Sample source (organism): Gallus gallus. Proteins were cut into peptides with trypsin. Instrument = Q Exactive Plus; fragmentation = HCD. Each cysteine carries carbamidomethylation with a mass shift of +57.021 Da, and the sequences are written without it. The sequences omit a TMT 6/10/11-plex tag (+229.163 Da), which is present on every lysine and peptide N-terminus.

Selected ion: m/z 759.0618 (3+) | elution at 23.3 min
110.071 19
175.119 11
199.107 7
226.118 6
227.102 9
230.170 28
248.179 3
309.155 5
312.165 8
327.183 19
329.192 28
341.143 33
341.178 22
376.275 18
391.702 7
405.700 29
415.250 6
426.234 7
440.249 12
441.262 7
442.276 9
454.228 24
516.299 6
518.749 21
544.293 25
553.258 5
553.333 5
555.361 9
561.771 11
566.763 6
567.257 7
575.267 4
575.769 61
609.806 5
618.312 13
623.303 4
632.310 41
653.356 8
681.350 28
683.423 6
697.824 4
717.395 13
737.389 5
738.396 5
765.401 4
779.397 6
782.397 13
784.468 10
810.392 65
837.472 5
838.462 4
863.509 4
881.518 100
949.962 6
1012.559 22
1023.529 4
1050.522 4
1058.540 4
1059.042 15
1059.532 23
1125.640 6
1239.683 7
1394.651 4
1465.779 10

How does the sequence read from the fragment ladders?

The precursor has m/z 759.0618 and charge 3+, which gives a neutral mass of 2274.164 Da.

y ions read from the C-terminal end; the starting point is water plus a proton (19.018):
y1 175.119: +156.101 = R
y3 329.192: +154.073 = a gap that could be G + P
y4 442.276: +113.084 = L/I
y5 555.361: +113.085 = L/I
y6 683.423: +128.062 = Q
y7 784.468: +101.045 = T
y8 881.518: +97.050 = P
y9 1012.559: +131.041 = M
y10 1125.640: +113.081 = L/I
y11 1239.683: +114.043 = N
y13 1465.779: +226.096 = a gap that could be E + P
Difference between MH+ and the last y ion: 809.39 = an unresolved gap

Series: b; read from: N-terminus; start: a proton (1.007):
b2 415.250: +414.243 = a gap that could be A + N, or G + Q, after taking off the terminal +229.16
b3 544.293: +129.043 = E
b4 681.350: +137.057 = H
b5 810.392: +129.042 = E
b? 1394.651: +584.259 = an unresolved gap

Combined: [gap 414.243]EHE[gap 226.096]NLMPTQLL[gap 154.073]R. These steps give only the mass of each gap. I and L are not distinguished.

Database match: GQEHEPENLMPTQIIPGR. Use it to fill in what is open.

[TMT6plex]-GQ weighs 414.243, for the gap of 414.243.
PE weighs 226.095, for the gap of 226.096.
PG weighs 154.074, for the gap of 154.073.
Total: 2274.163 Da calculated, 2274.164 Da from the precursor.

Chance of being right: 0.99
Assigned peaks: 110.071 = immonium H | 175.119 = y1 | 199.107 = internal PT | 227.102 = internal EP | 230.170 = tag ion | 312.165 = y3-NH3 | 329.192 = y3 | 341.143 = internal PEN | 341.178 = b4²⁺ | 405.700 = b5²⁺ | 415.250 = b2 | 440.249 = internal PTQI | 441.262 = y8²⁺ | 442.276 = y4 | 454.228 = b6²⁺ | 516.299 = a3 | 518.749 = b7²⁺ | 544.293 = b3 | 553.333 = internal PTQII | 555.361 = y5 | 566.763 = b8-H2O²⁺ | 567.257 = b8-NH3²⁺ | 575.769 = b8²⁺ | 623.303 = b9-H2O²⁺ | 632.310 = b9²⁺ | 653.356 = a4 | 681.350 = b4 | 683.423 = y6 | 697.824 = b10²⁺ | 782.397 = a5 | 784.468 = y7 | 810.392 = b5 | 863.509 = y8-H2O | 881.518 = y8 | 1012.559 = y9 | 1125.640 = y10 | 1239.683 = y11 | 1394.651 = b10 | 1465.779 = y13